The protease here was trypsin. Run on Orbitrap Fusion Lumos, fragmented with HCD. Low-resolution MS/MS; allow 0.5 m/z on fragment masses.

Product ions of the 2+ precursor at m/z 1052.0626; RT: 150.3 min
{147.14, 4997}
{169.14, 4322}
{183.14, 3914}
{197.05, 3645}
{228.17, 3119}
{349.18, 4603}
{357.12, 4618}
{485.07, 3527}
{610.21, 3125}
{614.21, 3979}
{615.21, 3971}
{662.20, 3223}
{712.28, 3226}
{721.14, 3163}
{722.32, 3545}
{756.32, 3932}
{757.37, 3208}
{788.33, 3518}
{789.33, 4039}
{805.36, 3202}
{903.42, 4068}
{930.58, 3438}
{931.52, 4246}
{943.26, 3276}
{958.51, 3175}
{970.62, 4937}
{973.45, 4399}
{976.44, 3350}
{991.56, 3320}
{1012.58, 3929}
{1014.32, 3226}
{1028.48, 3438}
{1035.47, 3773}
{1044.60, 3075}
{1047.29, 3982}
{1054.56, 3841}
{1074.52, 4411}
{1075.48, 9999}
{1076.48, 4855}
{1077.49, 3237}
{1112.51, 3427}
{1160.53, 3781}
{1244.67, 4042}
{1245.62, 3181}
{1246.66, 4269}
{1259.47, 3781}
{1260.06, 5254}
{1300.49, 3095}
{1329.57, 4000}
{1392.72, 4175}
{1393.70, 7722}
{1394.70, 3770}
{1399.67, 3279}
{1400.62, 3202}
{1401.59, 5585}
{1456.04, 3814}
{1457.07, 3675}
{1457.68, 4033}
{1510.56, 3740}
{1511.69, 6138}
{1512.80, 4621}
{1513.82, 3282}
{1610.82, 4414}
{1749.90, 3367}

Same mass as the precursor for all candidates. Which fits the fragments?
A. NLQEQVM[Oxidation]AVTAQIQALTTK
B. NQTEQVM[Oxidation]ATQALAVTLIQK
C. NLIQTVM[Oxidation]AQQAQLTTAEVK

Option A. Count the b and y ions that match: 10 for A, 2 for B and 3 for C.

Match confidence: confident, 98%
Assignments: 147.14 -> y1+, 349.18 -> y3+, 1074.52 -> y10+, 973.45 -> y9+, 1244.67 -> y12+, 1329.57 -> b12+, 485.07 -> b4+, 1112.51 -> b10-H2O+, 712.28 -> b6+, 1245.62 -> y12+ 13C, 228.17 -> b2+